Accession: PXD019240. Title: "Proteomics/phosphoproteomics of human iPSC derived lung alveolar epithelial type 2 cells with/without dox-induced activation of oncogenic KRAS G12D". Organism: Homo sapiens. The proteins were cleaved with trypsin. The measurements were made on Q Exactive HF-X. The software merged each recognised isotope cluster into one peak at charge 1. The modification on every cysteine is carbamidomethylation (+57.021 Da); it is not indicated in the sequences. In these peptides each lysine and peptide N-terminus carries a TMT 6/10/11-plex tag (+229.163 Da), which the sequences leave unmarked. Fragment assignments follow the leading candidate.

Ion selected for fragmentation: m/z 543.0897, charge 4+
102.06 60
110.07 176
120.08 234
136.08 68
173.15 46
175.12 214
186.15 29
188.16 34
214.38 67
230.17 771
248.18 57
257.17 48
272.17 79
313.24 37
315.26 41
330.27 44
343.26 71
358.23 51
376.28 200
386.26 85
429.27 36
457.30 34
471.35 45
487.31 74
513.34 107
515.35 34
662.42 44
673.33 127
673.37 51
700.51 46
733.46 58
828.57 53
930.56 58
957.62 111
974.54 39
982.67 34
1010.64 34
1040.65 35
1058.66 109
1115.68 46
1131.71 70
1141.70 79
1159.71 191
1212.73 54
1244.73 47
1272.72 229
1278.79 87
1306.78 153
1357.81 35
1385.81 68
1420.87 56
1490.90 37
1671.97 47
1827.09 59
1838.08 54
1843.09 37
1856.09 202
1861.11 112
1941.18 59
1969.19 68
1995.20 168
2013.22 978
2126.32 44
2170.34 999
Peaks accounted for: 102.06 is Imm-E | 120.08 is Imm-F | 175.12 is y1 | 230.17 is intact tag | 315.26 is a1 | 343.26 is b1 | 515.35 is y2-NH3 | 662.42 is y3-NH3 | 700.51 is b2 | 733.46 is y4-NH3 | 828.57 is b3 | 957.62 is b4 | 1010.64 is y6 | 1040.65 is b5-H2O | 1058.66 is b5 | 1131.71 is a6 | 1141.70 is b6-H2O | 1159.71 is b6 | 1212.73 is y8 | 1278.79 is a7 | 1306.78 is b7 | 1490.90 is b9 | 1827.09 is y11
ID: LKQETTFLAFKR (confidence 99%)
Mods: only the fixed ones | Molecular formula: C93[13C]12H172N21[15N]3O24 | Monoisotopic mass: 2168.3290 Da | Explained intensity: 35% | Bond coverage: 9 of 11 | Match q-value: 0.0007 | Neutral mass: 2168.330 Da | Order not fixed by the main ion series: L8-A9, F10-K11